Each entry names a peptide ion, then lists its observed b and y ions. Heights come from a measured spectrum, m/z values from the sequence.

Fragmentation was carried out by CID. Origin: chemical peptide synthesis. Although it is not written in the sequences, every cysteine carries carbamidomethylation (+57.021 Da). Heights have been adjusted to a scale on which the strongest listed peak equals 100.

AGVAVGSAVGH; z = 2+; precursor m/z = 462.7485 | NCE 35
156.077  3 y1 / 213.098  4 y2 / 228.134  11 b3 / 299.171  24 b4
312.167  6 y3 / 313.666  1 y7(2+) / 349.185  2 y8(2+) / 383.204  6 y4
398.240  62 b5 / 427.230  4 y10(2+) / 455.261  7 b6 / 470.236  9 y5
527.257  100 y6 / 542.293  4 b7 / 613.330  4 b8 / 626.326  35 y7
697.363  28 y8 / 712.399  4 b9 / 769.420  1 b10 / 796.431  1 y9

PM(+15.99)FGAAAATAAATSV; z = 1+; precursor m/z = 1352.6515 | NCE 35
392.164  3 b3 / 449.185  4 b4 / 520.222  15 b5 / 591.260  34 b6
620.325  3 y7 / 662.297  49 b7 / 691.362  3 y8 / 733.334  62 b8
762.399  6 y9 / 833.436  6 y10 / 834.381  32 b9 / 904.473  4 y11
905.419  54 b10 / 961.495  3 y12 / 976.456  68 b11 / 1047.493  100 b12
1108.563  7 y13 / 1148.541  75 b13 / 1235.573  44 b14

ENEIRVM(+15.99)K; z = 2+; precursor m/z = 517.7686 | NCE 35
244.093  9 b2 / 275.163  6 y4(2+) / 294.148  6 y2 / 331.705  6 y5(2+)
373.135  9 b3 / 393.217  9 y3 / 396.226  6 y6(2+) / 444.716  6 b7(2+)
453.247  25 y7(2+) / 486.219  100 b4 / 549.318  12 y4 / 642.321  6 b5
662.402  25 y5 / 741.389  9 b6 / 791.444  28 y6 / 888.424  25 b7